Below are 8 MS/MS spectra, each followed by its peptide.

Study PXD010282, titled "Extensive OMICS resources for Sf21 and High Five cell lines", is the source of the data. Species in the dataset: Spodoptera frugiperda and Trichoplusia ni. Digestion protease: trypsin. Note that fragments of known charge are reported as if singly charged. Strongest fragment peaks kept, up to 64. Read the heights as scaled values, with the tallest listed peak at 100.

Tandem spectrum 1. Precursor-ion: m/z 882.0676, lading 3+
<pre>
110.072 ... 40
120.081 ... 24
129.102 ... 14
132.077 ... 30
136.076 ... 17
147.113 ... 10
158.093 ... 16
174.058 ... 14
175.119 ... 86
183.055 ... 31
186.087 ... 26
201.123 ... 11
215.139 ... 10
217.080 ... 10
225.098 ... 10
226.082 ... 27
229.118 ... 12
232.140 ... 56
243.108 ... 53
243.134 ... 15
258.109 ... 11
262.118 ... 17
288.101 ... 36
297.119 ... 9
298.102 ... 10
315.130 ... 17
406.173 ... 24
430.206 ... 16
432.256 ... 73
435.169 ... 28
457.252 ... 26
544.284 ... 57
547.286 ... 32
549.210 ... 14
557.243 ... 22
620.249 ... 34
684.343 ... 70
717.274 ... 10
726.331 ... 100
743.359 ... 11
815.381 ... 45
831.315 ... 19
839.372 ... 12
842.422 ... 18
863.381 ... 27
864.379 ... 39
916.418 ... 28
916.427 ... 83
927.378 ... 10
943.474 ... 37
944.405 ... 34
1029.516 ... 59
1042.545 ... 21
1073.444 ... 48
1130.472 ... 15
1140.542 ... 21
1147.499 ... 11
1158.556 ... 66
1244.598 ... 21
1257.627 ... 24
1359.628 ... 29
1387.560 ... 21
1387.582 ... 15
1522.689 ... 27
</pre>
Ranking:
1) FNSHAC[Carbamidomethyl]NLEGQEVELTMHDGTVR, probability 99%
Calculated monoisotopic mass: 2643.1806 Da
Explained intensity: 51%
Bond coverage: 16 of 22
Measured neutral mass: 2643.181 Da
Ions assigned:
imm. H 110.07
imm. F 120.08
y1-NH3 158.09
y1 175.12
int GQ 186.09
int TV 201.12
int LT 215.14
int SH 225.10
int EV 229.12
int LE 243.13
int QE 258.11
b2 262.12
int EGQ-H2O 297.12
int EGQ 315.13
y4 432.26
y5 547.29
b5 557.24
y6 684.34
b6 717.27
y7 815.38
b7 831.32
y8 916.43
b8-NH3 927.38
b8 944.41
y9 1029.52
b9 1073.44
b10 1130.47
y10-H2O 1140.54
y10 1158.56
y11 1257.63
b12 1387.56

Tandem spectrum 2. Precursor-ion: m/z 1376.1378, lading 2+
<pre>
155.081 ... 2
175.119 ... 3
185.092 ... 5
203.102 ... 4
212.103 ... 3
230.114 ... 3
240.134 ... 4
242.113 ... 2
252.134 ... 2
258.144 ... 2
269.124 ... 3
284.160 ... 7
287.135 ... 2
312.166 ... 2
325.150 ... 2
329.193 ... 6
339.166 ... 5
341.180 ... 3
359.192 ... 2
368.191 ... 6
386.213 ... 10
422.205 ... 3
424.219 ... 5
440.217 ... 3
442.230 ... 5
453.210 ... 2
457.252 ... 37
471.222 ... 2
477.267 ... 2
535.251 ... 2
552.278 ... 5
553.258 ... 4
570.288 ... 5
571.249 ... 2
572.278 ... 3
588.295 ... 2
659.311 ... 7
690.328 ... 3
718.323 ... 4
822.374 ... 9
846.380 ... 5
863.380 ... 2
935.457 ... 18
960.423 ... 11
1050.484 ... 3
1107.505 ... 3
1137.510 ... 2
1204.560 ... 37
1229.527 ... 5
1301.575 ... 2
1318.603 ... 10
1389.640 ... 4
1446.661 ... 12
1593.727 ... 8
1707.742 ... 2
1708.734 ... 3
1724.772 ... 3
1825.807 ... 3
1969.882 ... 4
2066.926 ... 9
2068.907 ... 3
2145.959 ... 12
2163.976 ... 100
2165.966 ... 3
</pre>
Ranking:
1) TTVGTQPPGSTMFGANPGDIYSDAGPGR, probability 99%
Calculated monoisotopic mass: 2750.2606 Da
Explained intensity: 85%
Bond coverage: 22 of 27
Species: Spodoptera frugiperda
Measured neutral mass: 2750.261 Da
Ions assigned:
int PG 155.08
y1 175.12
b2-H2O 185.09
b2 203.10
int NP 212.10
int TQ 230.11
int TVG-H2O 240.13
int PGS 242.11
int PPG 252.13
int TVG 258.14
int NPG 269.12
b3-H2O 284.16
int GTQ 287.14
y3-NH3 312.17
y3 329.19
int PPGS 339.17
b4-H2O 341.18
b4 359.19
y4 386.21
int TQPP 424.22
int PPGST 440.22
b5-H2O 442.23
y5 457.25
b6-H2O 570.29
y6 572.28
b6 588.30
y7 659.31
y8 822.37
y9 935.46
y10 1050.48
y11 1107.51
y23-H2O 2+ 1137.51
y12 1204.56
y13-NH3 1301.58
y13 1318.60
y14 1389.64
y15 1446.66
y16 1593.73
y17-NH3 1707.74
y17-NH3 13C 1708.73
y17 1724.77
y18 1825.81
y20 1969.88
y21 2066.93
y22-H2O 2145.96
y22 2163.98

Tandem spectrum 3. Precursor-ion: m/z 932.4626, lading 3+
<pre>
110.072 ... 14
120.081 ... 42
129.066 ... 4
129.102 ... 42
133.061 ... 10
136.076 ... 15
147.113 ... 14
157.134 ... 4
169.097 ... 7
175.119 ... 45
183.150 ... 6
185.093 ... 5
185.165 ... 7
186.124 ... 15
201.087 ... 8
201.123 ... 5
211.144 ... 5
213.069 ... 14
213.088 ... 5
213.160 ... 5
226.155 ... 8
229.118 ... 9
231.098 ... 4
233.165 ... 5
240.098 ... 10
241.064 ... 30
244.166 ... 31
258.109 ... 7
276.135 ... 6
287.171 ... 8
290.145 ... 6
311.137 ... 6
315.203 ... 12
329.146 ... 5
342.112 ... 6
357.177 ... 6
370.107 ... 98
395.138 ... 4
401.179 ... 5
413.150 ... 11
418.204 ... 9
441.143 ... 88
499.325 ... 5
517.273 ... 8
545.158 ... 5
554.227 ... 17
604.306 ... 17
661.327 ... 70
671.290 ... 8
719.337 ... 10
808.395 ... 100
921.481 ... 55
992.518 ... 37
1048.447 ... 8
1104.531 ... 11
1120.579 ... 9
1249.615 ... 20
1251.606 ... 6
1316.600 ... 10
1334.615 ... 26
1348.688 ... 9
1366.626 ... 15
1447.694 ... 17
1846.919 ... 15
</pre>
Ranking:
1) TGKPLSEEDFTEIVEQAIFGSVQDR, probability 99%
Calculated monoisotopic mass: 2794.3661 Da
Explained intensity: 55%
Bond coverage: 15 of 24
Species: Spodoptera frugiperda
Measured neutral mass: 2794.366 Da
Ions assigned:
imm. F 120.08
y1 175.12
int PL-CO 183.15
int IV-CO 185.17
int GK 186.12
int LS 201.12
int PL 211.14
int TE-H2O 213.09
int IV 213.16
int KP 226.16
int VE 229.12
int TE 231.10
int EQ-H2O 240.10
int EQ 258.11
b3 287.17
y2 290.15
int EQA-H2O 311.14
int EQA 329.15
int VEQ 357.18
y3-NH3 401.18
y3 418.20
y4 517.27
y5 604.31
y6 661.33
int PLSEED 671.29
y7 808.40
y8 921.48
y9 992.52
b10 1104.53
y10 1120.58
y11 1249.62
b12-H2O 1316.60
b12 1334.62
y12 1348.69
b13 1447.69

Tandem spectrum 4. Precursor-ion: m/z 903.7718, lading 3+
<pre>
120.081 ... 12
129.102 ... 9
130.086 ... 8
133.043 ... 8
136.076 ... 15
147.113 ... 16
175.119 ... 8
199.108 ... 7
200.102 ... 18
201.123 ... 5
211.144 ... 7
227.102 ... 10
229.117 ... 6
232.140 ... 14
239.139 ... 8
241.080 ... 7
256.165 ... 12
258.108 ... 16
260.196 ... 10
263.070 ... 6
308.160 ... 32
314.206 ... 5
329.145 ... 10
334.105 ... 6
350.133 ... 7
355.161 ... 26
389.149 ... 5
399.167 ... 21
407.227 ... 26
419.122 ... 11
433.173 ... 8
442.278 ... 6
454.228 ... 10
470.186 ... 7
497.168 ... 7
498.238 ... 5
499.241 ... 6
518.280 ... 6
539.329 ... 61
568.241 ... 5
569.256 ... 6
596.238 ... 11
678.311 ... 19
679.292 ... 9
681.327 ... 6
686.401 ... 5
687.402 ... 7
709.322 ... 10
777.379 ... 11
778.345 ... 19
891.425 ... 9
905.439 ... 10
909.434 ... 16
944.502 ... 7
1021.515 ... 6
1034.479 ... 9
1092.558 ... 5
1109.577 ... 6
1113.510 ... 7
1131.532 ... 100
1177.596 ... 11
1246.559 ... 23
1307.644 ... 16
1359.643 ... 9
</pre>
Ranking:
1) YADM[Oxidation]VISLLAQELDPEQVC[Carbamidomethyl]EELK, probability 99%
Calculated monoisotopic mass: 2708.2925 Da
Explained intensity: 53%
Bond coverage: 15 of 22
Measured neutral mass: 2708.294 Da
Ions assigned:
y1-H2O 129.10
y1-NH3 130.09
imm. C(cam) 133.04
imm. Y 136.08
y1 147.11
y2 260.20
int ISL 314.21
int AQE 329.15
int ADM[Oxidation] 334.11
b3 350.13
int PEQ 355.16
int VC[Carbamidomethyl]E 389.15
int C[Carbamidomethyl]EE 419.12
b4-CH4SO 433.17
int PEQV 454.23
int DPEQ 470.19
b4 497.17
y4 518.28
a5 568.24
b5 596.24
y5 678.31
a6 681.33
b6 709.32
y6 777.38
b7-H2O 778.35
b8-H2O 891.43
y7 905.44
b8 909.43
y8 1034.48
y9 1131.53
y10 1246.56
y11 1359.64

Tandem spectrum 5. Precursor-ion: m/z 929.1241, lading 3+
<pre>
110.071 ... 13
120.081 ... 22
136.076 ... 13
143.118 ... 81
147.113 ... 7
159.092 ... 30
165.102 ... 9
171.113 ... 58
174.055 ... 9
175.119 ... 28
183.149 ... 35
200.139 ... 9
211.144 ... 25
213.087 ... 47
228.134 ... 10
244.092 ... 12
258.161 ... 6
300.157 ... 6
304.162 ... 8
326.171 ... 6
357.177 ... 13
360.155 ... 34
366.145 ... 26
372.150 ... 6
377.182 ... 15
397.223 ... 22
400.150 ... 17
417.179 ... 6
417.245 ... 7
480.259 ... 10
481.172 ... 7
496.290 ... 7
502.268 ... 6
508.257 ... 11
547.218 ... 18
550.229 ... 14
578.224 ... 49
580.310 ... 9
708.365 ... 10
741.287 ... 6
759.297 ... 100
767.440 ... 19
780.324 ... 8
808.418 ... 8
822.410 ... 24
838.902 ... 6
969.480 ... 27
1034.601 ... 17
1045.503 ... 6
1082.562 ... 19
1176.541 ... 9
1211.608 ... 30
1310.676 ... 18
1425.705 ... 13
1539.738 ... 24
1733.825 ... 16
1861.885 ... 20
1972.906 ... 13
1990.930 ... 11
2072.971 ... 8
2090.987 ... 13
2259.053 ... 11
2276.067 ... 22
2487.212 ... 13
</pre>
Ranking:
1) AVEPLWVEGAGHNDVELFNQYLER, probability 99%
Calculated monoisotopic mass: 2784.3507 Da
Explained intensity: 57%
Bond coverage: 20 of 23
Measured neutral mass: 2784.350 Da
Ions assigned:
imm. H 110.07
imm. F 120.08
imm. Y 136.08
a2 143.12
imm. W 159.09
b2 171.11
y1 175.12
int PL-CO 183.15
int PL 211.14
b3 300.16
y2 304.16
int VEP 326.17
int VEGA 357.18
int PLW 397.22
y3 417.25
int PLWV 496.29
y4 580.31
y5 708.37
y6 822.41
y13 2+ 838.90
y7 969.48
y18 2+ 1045.50
y8 1082.56
b21-NH3 2+ 1176.54
y9 1211.61
y10 1310.68
y11 1425.71
y12 1539.74
y14 1733.83
y16 1861.89
y17-H2O 1972.91
y17 1990.93
y18-NH3 2072.97
y19-NH3 2259.05
y19 2276.07

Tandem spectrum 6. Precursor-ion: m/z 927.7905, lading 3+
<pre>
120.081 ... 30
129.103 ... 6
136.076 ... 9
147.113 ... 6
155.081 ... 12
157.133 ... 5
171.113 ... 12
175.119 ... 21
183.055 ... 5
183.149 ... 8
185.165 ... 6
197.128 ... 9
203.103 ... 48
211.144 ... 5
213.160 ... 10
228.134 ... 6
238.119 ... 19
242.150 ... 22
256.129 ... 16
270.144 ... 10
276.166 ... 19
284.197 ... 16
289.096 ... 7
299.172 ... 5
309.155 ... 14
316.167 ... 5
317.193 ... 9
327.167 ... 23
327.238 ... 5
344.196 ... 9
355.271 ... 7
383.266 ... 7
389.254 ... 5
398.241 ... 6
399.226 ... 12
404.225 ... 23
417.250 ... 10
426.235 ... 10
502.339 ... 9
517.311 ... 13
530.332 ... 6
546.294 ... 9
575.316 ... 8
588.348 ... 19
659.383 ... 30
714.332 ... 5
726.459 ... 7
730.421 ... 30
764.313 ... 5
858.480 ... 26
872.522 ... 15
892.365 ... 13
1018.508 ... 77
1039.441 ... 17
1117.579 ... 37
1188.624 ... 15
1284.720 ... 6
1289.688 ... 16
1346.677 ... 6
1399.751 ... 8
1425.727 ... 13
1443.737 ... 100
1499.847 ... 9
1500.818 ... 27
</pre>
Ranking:
1) STVEM[Oxidation]AEQFVSLPGTAVC[Carbamidomethyl]QAAALSAAR, probability 99%
Calculated monoisotopic mass: 2780.3473 Da
Explained intensity: 62%
Bond coverage: 16 of 26
Measured neutral mass: 2780.350 Da
Ions assigned:
imm. F 120.08
int PG 155.08
int AV 171.11
y1 175.12
int LP-CO 183.15
int LP 211.14
int PGT-H2O 238.12
int PGT 256.13
b3-H2O 270.14
int C[Carbamidomethyl]Q 289.10
y3 317.19
int PGTA 327.17
y4 404.23
int PGTAV 426.24
y5 517.31
y6 588.35
y7 659.38
y8 730.42
b7 764.31
y9 858.48
b8 892.37
y10 1018.51
b9 1039.44
y11 1117.58
y12 1188.62
y14 1346.68
y15-H2O 1425.73
y15 1443.74

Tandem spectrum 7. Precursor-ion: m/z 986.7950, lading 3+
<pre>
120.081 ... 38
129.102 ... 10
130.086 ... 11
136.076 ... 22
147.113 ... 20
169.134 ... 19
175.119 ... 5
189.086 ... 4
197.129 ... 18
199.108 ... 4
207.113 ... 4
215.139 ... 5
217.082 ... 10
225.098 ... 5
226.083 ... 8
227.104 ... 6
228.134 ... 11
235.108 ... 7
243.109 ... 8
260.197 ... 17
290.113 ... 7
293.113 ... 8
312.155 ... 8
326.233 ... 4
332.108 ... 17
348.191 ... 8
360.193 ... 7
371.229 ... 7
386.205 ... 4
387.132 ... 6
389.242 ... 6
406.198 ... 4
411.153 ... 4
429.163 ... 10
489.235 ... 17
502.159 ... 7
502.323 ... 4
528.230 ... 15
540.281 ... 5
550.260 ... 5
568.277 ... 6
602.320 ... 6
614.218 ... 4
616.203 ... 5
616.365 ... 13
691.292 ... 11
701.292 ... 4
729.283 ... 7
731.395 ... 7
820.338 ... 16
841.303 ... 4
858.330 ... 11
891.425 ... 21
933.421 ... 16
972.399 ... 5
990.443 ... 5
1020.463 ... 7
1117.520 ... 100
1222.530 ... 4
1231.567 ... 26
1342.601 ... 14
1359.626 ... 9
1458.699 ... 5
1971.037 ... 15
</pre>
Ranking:
1) TDDPVYEIGYSFLVQNPEC[Carbamidomethyl]DNLEIK, probability 99%
Calculated monoisotopic mass: 2957.3641 Da
Explained intensity: 87%
Bond coverage: 20 of 24
Species: Spodoptera frugiperda
Measured neutral mass: 2957.363 Da
Ions assigned:
imm. F 120.08
y1-H2O 129.10
y1-NH3 130.09
imm. Y 136.08
y1 147.11
int PV-CO 169.13
a2 189.09
int PV 197.13
int PE-CO 199.11
int SF-CO 207.11
b2 217.08
int PE 227.10
int VQ 228.13
int SF 235.11
int QN 243.11
y2 260.20
int YE 293.11
int DPV 312.16
b3 332.11
int SFL 348.19
int PVY 360.19
y3-H2O 371.23
int PEC[Carbamidomethyl] 387.13
y3 389.24
int YEI 406.20
b4-H2O 411.15
b4 429.16
int PVYE 489.24
int PEC[Carbamidomethyl]D 502.16
y4 502.32
b5 528.23
y9-H2O 2+ 550.26
int PVYEI 602.32
int PEC[Carbamidomethyl]DN 616.20
y5 616.37
b6 691.29
int PEC[Carbamidomethyl]DNL 729.28
y6 731.40
b7 820.34
y7 891.43
b8 933.42
b9 990.44
y8 1020.46
y9 1117.52
b11-H2O 1222.53
y10 1231.57
y11-NH3 1342.60
y11 1359.63
y12 1458.70

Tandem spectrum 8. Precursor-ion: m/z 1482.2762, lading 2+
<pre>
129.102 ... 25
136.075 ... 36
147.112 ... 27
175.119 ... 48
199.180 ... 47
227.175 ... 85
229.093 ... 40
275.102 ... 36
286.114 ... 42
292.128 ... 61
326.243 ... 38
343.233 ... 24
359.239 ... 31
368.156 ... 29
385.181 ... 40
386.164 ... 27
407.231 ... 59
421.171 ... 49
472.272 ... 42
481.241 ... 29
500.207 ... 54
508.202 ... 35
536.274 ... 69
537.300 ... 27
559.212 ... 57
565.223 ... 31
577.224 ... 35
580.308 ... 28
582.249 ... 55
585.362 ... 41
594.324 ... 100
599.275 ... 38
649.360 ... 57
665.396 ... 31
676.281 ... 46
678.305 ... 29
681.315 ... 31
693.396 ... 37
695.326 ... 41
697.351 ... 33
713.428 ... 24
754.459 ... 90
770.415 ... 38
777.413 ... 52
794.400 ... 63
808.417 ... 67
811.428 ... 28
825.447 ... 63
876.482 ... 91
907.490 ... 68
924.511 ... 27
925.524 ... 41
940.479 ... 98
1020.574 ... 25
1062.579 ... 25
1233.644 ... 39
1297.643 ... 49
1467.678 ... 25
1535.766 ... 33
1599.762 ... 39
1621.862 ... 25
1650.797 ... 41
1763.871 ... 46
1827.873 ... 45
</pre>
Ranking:
1) LLVNNGVDVIVLDSSQGNSVYQIEM[Oxidation]IK, probability 99%
Calculated monoisotopic mass: 2962.5321 Da
Explained intensity: 58%
Bond coverage: 13 of 26
Species: Spodoptera frugiperda
Measured neutral mass: 2962.538 Da
Ions assigned:
y1-H2O 129.10
imm. Y 136.08
y1 147.11
a2 199.18
b2 227.18
int NNG 286.11
b3 326.24
y3-CH4SO 343.23
int VNNG 385.18
int NGVD 386.16
y3 407.23
y4-CH4SO 472.27
y4 536.27
b5-NH3 537.30
y5-CH4SO 585.36
b6-NH3 594.32
y5 649.36
b7-NH3 693.40
y6 777.41
b8-NH3 808.42
b8 825.45
y7-CH4SO 876.48
b9-NH3 907.49
b9 924.51
y7 940.48
b10-NH3 1020.57
y9-CH4SO 1062.58
y11-CH4SO 1233.64
y11 1297.64
y14-CH4SO 1535.77
y14 1599.76
y15-CH4SO 1650.80
y16-CH4SO 1763.87
y16 1827.87